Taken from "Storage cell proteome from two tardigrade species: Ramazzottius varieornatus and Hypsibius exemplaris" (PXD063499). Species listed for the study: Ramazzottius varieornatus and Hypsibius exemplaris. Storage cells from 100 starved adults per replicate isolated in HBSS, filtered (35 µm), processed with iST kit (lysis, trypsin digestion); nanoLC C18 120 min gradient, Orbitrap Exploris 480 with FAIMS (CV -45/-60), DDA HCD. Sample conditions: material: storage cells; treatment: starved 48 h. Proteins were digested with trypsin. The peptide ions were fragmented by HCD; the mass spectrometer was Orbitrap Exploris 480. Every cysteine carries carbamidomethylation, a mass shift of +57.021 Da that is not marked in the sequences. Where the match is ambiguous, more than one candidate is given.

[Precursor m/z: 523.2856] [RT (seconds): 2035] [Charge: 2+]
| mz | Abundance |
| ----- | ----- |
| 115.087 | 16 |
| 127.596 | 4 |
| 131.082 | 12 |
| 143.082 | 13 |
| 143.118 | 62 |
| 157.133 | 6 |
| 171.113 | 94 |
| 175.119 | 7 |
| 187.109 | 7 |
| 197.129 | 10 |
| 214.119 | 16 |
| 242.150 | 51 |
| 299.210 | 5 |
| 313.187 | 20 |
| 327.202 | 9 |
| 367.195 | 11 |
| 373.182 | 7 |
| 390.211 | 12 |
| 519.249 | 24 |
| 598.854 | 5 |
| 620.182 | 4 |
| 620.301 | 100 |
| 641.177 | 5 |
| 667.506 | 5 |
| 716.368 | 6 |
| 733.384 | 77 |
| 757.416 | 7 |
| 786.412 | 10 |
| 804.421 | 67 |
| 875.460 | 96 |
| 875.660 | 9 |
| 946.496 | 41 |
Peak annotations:
115.087: internal AA-CO
143.082: internal AA
143.118: a2
171.113: b2
175.119: y1
214.119: internal AAA
242.150: b3
313.187: b4
327.202: internal AAAL
367.195: y6²⁺
373.182: y3-NH3
390.211: y3
519.249: y4
620.301: y5
733.384: y6
786.412: y7-H2O
804.421: y7
875.460: y8
946.496: y9
Match: VAAALTENTR, 99%
PTMs: none
Error: +0.3 ppm
Explained intensity: 90%
Bond coverage: 8 of 9
Protein match: cystathionine gamma-lyase (BV898_10651, A0A1W0WIU2)
Position in protein: 137-146
Residues whose order the peaks leave open: N8-T9